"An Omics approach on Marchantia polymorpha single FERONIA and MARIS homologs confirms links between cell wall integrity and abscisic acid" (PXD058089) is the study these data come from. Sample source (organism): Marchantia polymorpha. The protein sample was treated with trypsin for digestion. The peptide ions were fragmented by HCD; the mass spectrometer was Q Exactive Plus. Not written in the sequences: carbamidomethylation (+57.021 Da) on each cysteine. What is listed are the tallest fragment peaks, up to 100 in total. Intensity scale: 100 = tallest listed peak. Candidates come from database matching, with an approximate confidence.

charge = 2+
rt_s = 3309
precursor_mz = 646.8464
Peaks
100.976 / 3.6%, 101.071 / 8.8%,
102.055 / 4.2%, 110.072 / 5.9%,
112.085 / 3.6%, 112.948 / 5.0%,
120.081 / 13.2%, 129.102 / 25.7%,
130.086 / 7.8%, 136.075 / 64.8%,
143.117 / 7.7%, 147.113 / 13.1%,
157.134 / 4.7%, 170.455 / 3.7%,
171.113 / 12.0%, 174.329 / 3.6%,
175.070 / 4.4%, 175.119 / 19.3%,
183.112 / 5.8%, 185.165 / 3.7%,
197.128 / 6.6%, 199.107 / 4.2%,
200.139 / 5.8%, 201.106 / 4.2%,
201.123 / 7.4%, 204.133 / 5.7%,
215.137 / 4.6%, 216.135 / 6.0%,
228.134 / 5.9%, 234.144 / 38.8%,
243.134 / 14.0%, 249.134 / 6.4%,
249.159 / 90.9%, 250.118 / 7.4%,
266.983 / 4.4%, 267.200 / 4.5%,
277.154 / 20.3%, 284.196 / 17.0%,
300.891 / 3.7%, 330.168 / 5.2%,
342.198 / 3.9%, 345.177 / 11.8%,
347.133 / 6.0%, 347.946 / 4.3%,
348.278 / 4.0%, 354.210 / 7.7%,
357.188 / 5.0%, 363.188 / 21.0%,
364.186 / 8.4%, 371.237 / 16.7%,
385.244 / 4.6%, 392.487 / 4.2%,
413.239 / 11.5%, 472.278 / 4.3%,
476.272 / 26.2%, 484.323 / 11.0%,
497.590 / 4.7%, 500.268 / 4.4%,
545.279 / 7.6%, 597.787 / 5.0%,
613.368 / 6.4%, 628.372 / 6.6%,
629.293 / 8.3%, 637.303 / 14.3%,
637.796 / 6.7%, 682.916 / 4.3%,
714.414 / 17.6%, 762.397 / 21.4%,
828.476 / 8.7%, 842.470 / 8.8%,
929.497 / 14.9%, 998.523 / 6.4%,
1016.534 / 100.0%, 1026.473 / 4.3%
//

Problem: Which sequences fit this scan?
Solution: YISSQTELPVR
Estimated confidence: very high, 99%

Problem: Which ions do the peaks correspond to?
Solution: [(175.119, "y1 +R"), (371.237, "y3 +PV"), (484.323, "y4 +L"), (613.368, "y5 +E"), (714.414, "y6 +T"), (842.470, "y7 +Q"), (929.497, "y8 +S"), (1016.534, "y9 +S"), (277.154, "b2 +YI"), (364.186, "b3 +S"), (354.210, "y3-NH3"), (998.523, "y9-H2O"), (249.159, "a2"), (175.070, "SS internal"), (183.112, "IS-H2O internal"), (197.128, "PV internal"), (201.123, "IS internal"), (215.137, "EL-CO internal"), (243.134, "EL internal"), (101.071, "Imm-Q"), (102.055, "Imm-E"), (112.085, "Imm-R-NH3"), (136.075, "Imm-Y")]

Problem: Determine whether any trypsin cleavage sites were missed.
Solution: None were missed.

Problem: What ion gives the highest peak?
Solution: Identity of m/z 1016.534: y9 - the last 9 residues (SSQTELPVR), charge 1+.